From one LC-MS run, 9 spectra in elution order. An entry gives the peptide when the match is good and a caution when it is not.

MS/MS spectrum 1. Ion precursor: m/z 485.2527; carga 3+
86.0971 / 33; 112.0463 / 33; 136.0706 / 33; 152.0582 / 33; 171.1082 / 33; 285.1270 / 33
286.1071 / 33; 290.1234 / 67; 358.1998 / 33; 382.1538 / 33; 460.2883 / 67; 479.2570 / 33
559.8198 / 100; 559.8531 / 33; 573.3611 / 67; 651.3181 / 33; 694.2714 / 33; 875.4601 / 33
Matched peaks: 86.0971 -> imm(L/I) | 460.2883 -> y(4) | 479.2570 -> parent-18^3 | 559.8198 -> y(10)^2 | 573.3611 -> y(5)
Best hit: DGYGNNFLIANKK
P(correct): 0.90
Modified residues: none
Calculated mass: 1452.7361 Da
Error: +0.1 ppm
Taxon: Helicobacter pylori
Neutral mass: 1452.736 Da

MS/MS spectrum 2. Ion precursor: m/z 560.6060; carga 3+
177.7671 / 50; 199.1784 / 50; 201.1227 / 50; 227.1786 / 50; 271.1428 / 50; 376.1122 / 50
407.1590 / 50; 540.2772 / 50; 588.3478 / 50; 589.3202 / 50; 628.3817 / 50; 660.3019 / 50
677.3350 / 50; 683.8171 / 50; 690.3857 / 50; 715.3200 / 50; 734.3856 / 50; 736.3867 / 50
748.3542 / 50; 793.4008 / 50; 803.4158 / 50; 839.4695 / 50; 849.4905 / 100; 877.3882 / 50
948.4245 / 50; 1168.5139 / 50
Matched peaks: 199.1784 -> a(2) | 227.1786 -> b(2) | 407.1590 -> int(ADYG) | 748.3542 -> y(7) | 803.4158 -> b(8) | 877.3882 -> y(8) | 948.4245 -> y(9) | 1168.5139 -> y(11)
Best hit: LIVADYGAEAC[+57.0215]GDAVR
P(correct): 0.90
Modified residues: carbamidomethylation on C11
Calculated mass: 1678.7985 Da
Error: -1.4 ppm
Neutral mass: 1678.796 Da

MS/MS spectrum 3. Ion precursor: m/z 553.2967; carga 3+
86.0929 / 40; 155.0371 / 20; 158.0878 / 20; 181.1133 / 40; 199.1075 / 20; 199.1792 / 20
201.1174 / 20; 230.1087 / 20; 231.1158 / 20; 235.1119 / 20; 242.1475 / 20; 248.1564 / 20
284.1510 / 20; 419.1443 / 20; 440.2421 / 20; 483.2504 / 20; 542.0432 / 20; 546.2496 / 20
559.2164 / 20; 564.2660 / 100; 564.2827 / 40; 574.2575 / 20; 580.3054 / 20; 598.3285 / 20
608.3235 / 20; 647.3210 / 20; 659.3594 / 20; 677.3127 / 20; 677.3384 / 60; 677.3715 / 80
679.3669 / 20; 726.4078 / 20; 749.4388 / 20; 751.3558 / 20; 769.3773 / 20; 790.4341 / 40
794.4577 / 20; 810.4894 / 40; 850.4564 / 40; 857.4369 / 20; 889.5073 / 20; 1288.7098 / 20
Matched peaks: 248.1564 -> y(2) | 483.2504 -> b(5) | 546.2496 -> y(5)-18 | 564.2660 -> y(5) | 677.3384 -> y(6) | 769.3773 -> b(8) | 790.4341 -> y(7) | 850.4564 -> b(9)-18 | 889.5073 -> y(8) | 1288.7098 -> y(12)
Best hit: GNPTIQASVILSDNTK
P(correct): 0.90
Modified residues: none
Calculated mass: 1656.8683 Da
Error: +0.0 ppm
Taxon: Helicobacter pylori
Neutral mass: 1656.868 Da

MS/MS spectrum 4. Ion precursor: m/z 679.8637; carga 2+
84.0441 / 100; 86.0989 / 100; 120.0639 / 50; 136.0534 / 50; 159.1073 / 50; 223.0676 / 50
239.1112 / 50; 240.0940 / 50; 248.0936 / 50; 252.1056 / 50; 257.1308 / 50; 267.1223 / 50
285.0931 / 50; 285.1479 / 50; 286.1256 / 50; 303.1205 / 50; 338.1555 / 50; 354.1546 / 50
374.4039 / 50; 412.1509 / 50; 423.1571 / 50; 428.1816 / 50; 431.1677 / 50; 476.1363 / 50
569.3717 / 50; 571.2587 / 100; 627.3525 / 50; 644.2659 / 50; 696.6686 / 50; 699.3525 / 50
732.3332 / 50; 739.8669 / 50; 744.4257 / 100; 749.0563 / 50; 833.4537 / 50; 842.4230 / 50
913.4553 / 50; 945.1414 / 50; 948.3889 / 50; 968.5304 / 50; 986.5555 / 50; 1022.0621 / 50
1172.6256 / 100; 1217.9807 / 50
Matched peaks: 84.0441 -> imm(E-18) | 86.0989 -> imm(L/I) | 627.3525 -> y(11)-18^2 | 744.4257 -> y(6) | 968.5304 -> y(8)-18 | 986.5555 -> y(8) | 1172.6256 -> y(10)
Best hit: SVGELEQQIDLK
P(correct): 0.90
Modified residues: none
Calculated mass: 1357.7089 Da
Error: +2.9 ppm
Taxon: Helicobacter pylori
Neutral mass: 1357.713 Da

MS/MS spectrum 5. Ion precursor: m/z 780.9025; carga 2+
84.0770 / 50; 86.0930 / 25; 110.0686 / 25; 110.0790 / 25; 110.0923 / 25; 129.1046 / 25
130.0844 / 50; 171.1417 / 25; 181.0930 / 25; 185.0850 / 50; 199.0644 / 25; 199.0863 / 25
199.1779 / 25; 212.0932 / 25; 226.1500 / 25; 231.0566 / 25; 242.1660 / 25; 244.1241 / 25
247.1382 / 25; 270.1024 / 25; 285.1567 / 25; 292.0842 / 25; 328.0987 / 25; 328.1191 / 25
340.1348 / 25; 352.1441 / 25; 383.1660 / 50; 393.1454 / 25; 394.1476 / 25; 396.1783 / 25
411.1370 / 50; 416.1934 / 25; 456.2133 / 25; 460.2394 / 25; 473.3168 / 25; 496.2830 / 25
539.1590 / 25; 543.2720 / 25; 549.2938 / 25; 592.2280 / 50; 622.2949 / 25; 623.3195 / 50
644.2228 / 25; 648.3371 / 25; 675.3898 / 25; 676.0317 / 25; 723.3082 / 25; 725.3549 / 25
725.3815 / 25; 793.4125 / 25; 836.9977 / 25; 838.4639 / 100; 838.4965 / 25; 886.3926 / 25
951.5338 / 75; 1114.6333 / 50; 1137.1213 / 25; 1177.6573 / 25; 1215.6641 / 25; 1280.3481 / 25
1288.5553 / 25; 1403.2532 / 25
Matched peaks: 130.0844 -> y(1)-17 | 328.1191 -> b(3)-18 | 549.2938 -> y(9)-17^2 | 592.2280 -> b(5)-18 | 723.3082 -> b(6) | 725.3815 -> y(6) | 838.4639 -> y(7) | 951.5338 -> y(8) | 1114.6333 -> y(9) | 1215.6641 -> y(10)
Best hit: EDTTYIITSYLNK
P(correct): 0.90
Modified residues: none
Calculated mass: 1559.7719 Da
Error: +11.9 ppm
Neutral mass: 1559.790 Da

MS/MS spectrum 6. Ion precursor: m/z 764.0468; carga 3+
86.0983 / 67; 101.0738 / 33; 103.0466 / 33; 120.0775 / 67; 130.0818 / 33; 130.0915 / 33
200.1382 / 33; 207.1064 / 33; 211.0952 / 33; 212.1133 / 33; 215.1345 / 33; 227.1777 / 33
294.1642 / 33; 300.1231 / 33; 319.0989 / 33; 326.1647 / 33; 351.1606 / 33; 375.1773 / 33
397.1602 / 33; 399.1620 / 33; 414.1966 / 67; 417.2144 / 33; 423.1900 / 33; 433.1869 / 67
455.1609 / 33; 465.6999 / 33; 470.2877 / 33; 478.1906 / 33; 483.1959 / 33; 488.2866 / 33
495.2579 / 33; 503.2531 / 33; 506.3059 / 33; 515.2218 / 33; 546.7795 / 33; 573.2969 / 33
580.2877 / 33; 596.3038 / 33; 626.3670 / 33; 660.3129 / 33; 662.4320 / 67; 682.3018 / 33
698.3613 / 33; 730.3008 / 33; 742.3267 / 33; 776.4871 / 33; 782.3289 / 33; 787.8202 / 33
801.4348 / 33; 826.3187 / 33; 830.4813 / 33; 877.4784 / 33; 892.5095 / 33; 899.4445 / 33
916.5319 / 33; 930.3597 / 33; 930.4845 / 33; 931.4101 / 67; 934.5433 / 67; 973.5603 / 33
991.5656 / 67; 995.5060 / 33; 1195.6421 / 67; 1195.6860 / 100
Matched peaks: 86.0983 -> imm(L/I) | 200.1382 -> a(2) | 414.1966 -> b(4) | 495.2579 -> b(5)-18 | 660.3129 -> b(6) | 662.4320 -> y(6) | 730.3008 -> b(7)-17 | 776.4871 -> y(7) | 916.5319 -> y(9)-18 | 934.5433 -> y(9) | 973.5603 -> y(10)-18 | 991.5656 -> y(10) | 1195.6421 -> y(12)
Best hit: QVDAVM[+15.9949]SNSFGFGGTNGVVIFK
P(correct): 0.90
Modified residues: oxidation on M6
Calculated mass: 2289.1100 Da
Error: +3.8 ppm
Neutral mass: 2289.119 Da

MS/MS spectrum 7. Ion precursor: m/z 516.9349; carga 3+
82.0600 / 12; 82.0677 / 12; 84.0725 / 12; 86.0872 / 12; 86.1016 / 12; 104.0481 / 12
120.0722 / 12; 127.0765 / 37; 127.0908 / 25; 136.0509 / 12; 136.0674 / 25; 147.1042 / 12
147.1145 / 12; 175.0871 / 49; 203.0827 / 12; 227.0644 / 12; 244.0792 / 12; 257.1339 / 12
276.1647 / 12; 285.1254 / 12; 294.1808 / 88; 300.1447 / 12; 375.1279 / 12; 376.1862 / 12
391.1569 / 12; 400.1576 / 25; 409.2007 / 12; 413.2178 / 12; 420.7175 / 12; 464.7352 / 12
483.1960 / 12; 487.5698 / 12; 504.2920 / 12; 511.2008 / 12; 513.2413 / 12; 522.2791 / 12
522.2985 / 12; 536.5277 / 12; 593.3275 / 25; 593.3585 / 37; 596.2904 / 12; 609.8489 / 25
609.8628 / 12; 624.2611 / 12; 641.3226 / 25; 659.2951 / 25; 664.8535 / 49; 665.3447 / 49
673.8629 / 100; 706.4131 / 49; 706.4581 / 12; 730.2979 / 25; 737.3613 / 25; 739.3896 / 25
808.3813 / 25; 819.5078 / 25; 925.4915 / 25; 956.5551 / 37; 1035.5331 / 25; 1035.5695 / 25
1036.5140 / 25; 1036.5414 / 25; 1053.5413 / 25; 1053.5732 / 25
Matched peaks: 147.1145 -> y(1) | 175.0871 -> a(2) | 203.0827 -> b(2) | 294.1808 -> y(2) | 376.1862 -> int(LDF) | 409.2007 -> y(3) | 522.2985 -> y(4) | 593.3275 -> y(5) | 664.8535 -> y(11)-18^2 | 665.3447 -> y(11)-17^2 | 673.8629 -> y(11)^2 | 706.4131 -> y(6) | 730.2979 -> b(6) | 739.3896 -> y(12)^2 | 819.5078 -> y(7) | 956.5551 -> y(8)
Best hit: AMQDFHLIALDFK
P(correct): 0.99
Modified residues: none
Calculated mass: 1547.7806 Da
Error: +1.4 ppm
Taxon: Helicobacter pylori
Neutral mass: 1547.783 Da

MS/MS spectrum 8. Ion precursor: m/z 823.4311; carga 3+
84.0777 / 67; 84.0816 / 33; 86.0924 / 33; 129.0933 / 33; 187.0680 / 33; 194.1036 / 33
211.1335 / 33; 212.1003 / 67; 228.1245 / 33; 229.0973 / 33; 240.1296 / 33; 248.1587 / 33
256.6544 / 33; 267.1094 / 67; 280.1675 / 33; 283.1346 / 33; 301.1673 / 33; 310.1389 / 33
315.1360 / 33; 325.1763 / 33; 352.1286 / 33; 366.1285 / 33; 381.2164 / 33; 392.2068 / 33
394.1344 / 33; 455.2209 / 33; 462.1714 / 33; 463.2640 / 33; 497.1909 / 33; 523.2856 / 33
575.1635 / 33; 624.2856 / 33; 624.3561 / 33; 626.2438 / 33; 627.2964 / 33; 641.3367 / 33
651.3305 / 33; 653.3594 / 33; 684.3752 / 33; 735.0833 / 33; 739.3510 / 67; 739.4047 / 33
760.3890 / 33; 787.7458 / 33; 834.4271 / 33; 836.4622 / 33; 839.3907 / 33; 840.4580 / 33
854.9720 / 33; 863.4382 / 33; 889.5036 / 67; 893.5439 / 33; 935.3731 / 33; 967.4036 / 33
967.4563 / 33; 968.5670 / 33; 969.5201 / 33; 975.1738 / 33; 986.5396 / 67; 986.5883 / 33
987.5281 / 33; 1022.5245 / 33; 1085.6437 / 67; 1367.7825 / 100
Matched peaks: 84.0816 -> imm(K-17) | 248.1587 -> y(2) | 626.2438 -> b(6)-17 | 684.3752 -> y(13)^2 | 739.3510 -> b(7)-17 | 969.5201 -> y(8)-17 | 986.5396 -> y(8)
Best hit: TNNNAQIMLTPGGAVPNIWIDTK
P(correct): 0.60
Neutral mass: 2467.271 Da

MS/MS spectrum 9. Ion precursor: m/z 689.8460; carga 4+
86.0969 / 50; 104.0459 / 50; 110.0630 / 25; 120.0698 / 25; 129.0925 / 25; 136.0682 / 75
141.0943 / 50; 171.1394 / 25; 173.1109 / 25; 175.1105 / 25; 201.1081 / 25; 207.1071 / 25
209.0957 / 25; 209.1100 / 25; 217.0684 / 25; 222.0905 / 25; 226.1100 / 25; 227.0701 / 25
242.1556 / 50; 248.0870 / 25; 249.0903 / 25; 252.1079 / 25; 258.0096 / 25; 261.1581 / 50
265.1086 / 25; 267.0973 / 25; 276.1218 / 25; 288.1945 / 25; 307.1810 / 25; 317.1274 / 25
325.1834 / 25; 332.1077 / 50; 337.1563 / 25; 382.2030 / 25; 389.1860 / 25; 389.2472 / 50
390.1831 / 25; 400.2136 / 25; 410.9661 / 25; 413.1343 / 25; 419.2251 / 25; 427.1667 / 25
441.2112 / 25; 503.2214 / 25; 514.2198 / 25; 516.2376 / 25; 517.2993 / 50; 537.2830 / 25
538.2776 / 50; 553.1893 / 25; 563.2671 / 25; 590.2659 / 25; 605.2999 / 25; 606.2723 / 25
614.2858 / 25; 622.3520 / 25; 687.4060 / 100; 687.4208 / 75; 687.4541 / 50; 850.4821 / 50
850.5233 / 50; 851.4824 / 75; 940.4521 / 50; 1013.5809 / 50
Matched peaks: 86.0969 -> imm(L/I) | 307.1810 -> y(5)-17^2 | 389.2472 -> y(3) | 517.2993 -> y(4) | 687.4208 -> y(6) | 850.4821 -> y(7) | 940.4521 -> b(8)
Best hit: IEHDFIGQMEISDEVYYGIQTLR
P(correct): 0.60
Neutral mass: 2755.355 Da

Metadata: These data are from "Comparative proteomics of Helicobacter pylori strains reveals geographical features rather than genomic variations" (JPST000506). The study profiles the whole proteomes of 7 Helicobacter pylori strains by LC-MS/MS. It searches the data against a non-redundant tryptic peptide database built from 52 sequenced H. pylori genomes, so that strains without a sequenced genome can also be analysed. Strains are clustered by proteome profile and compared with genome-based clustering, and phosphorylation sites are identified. Proteolysis: trypsin.